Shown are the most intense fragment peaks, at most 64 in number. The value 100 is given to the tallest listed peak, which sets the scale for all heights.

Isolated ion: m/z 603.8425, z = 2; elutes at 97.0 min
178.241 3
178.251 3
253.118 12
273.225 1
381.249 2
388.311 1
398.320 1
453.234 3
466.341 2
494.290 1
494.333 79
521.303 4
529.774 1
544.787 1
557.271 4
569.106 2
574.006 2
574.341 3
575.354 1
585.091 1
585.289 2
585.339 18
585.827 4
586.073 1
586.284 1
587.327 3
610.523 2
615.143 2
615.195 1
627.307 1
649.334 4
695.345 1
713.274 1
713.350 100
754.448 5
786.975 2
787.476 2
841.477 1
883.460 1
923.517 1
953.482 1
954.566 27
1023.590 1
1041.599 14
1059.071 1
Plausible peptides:
1. LPIGIPYSISF, confident, 99%
PTMs: none
Cleavages seen: 7 of 10
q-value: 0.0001
Source protein: Sphingolipid delta(4)-desaturase DES1 (DEGS1, O15121)
Residues: 114-124
Species: Homo sapiens
Interpreted peaks:
253.118	y2
453.234	y4
713.350	y6
883.460	y8
381.249	b4
494.333	b5
754.448	b7
841.477	b8
954.566	b9
1041.599	b10
695.345	y6-H2O
1023.590	b10-H2O
466.341	a5

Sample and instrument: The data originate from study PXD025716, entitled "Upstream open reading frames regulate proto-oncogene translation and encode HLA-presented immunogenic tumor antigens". Sample species: Homo sapiens. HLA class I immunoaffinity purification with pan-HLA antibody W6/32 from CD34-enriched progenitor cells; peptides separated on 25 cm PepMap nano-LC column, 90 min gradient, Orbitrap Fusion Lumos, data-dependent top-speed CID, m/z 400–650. Enzyme field: none; sample not digested. Precursor fragmentation: CID.